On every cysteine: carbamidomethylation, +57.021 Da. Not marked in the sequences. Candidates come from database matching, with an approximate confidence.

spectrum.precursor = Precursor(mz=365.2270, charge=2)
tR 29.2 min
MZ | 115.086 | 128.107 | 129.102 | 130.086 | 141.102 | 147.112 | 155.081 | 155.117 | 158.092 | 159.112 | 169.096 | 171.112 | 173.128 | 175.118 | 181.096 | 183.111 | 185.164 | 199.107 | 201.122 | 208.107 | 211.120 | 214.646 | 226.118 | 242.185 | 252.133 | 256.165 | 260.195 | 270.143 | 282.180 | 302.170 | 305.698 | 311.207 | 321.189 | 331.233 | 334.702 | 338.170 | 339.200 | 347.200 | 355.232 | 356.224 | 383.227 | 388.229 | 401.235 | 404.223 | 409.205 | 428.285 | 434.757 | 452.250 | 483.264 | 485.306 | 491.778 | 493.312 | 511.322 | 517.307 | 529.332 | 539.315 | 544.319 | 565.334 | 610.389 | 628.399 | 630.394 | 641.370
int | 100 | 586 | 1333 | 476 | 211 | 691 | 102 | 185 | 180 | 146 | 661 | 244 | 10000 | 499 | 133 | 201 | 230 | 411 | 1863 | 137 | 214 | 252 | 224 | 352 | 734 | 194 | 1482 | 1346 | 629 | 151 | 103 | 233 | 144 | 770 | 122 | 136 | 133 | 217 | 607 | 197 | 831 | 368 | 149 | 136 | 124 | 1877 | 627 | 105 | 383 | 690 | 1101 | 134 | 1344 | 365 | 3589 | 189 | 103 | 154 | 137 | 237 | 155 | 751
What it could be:
1. TVTPALK, probability 99%
Molecular formula: C33H60N8O10
Theoretical neutral mass: 728.4432 Da
Intensity explained: 76%
Protein match: Polymerase delta-interacting protein 3 (POLDIP3, Q9BY77)
Interpreted peaks:
- a2, 173.13
- y5, 529.33
- y4, 428.29
- b2, 201.12
- y2, 260.20
- int(TPA), 270.14
- y5-H2O, 511.32
- y1-H2O, 129.10
- int(TPAL), 383.23
- y3, 331.23
- int(TPA-H2O), 252.13
- y1, 147.11
- int(PA), 169.10
- int(PAL), 282.18
- y1-NH3, 130.09
- int(TP), 199.11
- y2-H2O, 242.19
- y4 2+, 214.65
- int(TP-CO), 171.11
- y6, 628.40
- int(PA-CO), 141.10
- b2-H2O, 183.11
- precursor-H2O 2+, 356.22
- y5-H2O 2+, 256.17
- b6-H2O, 565.33
- b3, 302.17
- y6-H2O, 610.39
- int(TP-H2O), 181.10
- b5-H2O, 452.25
- y6-H2O 2+, 305.70

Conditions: In terms of species, the sample is from Homo sapiens. Note that fragmentation was by HCD.